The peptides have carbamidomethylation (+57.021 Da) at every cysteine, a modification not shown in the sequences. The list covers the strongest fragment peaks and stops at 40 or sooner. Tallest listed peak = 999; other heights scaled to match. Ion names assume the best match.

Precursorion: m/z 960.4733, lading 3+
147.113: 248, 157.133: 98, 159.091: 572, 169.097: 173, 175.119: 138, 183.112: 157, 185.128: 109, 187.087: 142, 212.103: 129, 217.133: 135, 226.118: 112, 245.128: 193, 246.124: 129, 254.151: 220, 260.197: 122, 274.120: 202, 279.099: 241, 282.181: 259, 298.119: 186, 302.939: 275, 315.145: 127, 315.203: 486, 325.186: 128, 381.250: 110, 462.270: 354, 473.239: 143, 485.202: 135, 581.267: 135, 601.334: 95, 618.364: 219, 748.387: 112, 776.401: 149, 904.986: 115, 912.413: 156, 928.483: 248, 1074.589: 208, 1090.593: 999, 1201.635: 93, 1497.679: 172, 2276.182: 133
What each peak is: 147.11 is y_1, 315.20 is y_3, 462.27 is y_4, 618.36 is y_6, 1090.59 is y_10, 279.10 is b_2, 601.33 is y_6-NH3, 1201.64 is y_11-NH3, 169.10 is PA internal, 217.13 is PF-CO internal, 226.12 is QP internal, 245.13 is PF internal, 246.12 is SW-CO internal, 274.12 is SW internal, 315.15 is WQ internal, 473.24 is PFLD internal, 485.20 is PSNGE internal, 159.09 is imm. W
Interpretation: YDVPSNGELWQVSWQPFLDGVFPAK
Certainty: 90%
Lower-ranked matches: nothing close
Elemental formula: C137H191N31O38
Calculated mass: 2878.3966 Da
Mass error: +0.5 ppm
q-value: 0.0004
Neutral mass: 2878.398 Da

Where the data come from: The sample was prepared from Cricetulus griseus. Sample conditions: strain: CHO cells; material: cells; extract: membrane fraction. Proteins were subjected to digestion with trypsin. Analysis was carried out on Q Exactive HF. Fragment m/z values are singly charged equivalents where a charge could be assigned, and as recorded otherwise.